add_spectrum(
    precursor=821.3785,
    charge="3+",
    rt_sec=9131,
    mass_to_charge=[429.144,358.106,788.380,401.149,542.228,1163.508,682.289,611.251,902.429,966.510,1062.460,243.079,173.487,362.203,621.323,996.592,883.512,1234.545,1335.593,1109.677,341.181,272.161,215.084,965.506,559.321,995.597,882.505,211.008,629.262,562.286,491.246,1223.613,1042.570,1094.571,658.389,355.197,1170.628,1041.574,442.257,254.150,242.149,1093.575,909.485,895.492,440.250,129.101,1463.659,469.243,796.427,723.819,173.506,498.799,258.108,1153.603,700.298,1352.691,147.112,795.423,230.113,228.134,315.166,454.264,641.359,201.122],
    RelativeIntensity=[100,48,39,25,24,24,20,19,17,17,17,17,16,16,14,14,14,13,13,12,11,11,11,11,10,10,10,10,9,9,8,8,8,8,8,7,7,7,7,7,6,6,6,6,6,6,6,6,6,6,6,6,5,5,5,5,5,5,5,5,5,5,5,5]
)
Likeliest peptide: C[Pyro-carbamidomethyl]VDALSAISVQTATC[Carbamidomethyl]NPEAESQK (confidence 75%)
Neutral mass: 2461.114 Da
Fragment assignments: 147.112 is y1 +K | 362.203 is y3 +SQ | 491.246 is y4 +E | 562.286 is y5 +A | 788.380 is y7 +PE | 902.429 is y8 +N | 1062.460 is y9 +C[Carbamidomethyl] | 1163.508 is y10 +T | 1234.545 is y11 +A | 1335.593 is y12 +T | 1463.659 is y13 +Q | 243.079 is b2 +C[Pyro-carbamidomethyl]V | 358.106 is b3 +D | 429.144 is b4 +A | 542.228 is b5 +L | 629.262 is b6 +S | 700.298 is b7 +A | 129.101 is y1-18 | 723.819 is y13-17^2 | 611.251 is b6-18 | 682.289 is b7-18 | 215.084 is a2 | 401.149 is a4 | 201.122 is internal-LS | 228.134 is internal-VQ | 230.113 is internal-QT | 254.150 is internal-ALS-18 | 272.161 is internal-ALS | 315.166 is internal-SVQ

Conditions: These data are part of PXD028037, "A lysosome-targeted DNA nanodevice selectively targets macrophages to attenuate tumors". The sample was prepared from Mus musculus. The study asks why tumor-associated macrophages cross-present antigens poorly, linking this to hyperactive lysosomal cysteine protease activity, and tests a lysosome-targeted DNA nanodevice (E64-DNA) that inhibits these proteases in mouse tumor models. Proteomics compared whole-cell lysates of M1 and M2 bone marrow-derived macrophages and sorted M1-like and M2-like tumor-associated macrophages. Protease: trypsin. Instrument: Orbitrap Fusion Lumos; fragmentation: HCD.